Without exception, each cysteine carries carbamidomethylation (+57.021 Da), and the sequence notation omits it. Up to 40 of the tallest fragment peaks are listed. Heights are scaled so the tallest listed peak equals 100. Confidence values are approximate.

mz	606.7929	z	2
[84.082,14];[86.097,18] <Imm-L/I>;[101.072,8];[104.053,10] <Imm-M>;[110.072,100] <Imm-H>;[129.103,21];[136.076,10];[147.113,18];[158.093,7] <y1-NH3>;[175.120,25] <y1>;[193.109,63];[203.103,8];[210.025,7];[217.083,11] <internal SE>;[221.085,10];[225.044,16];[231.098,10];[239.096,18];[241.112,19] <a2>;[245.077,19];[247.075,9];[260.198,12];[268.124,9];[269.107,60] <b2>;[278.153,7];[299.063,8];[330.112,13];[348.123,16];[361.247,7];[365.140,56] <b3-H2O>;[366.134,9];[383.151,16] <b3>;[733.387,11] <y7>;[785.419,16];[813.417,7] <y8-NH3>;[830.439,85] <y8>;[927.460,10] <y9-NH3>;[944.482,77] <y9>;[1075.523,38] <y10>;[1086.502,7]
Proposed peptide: HMNPGTAISER
Estimated confidence: near certain, 99%
Molecular formula: C49H81N17O17S
Precursor mass error: -0.4 ppm
Share of listed intensity explained: 62%
Backbone bonds with an ion: 5 of 10
Observed mass: 1211.571 Da

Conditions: The sample derives from Fusarium graminearum. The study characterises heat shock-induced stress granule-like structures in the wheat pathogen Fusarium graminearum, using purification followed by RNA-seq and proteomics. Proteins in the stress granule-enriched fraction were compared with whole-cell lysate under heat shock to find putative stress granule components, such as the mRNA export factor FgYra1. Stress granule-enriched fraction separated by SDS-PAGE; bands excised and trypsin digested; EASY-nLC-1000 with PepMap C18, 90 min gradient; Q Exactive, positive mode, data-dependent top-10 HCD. Proteins were digested with trypsin. For these measurements the instrument was Q Exactive.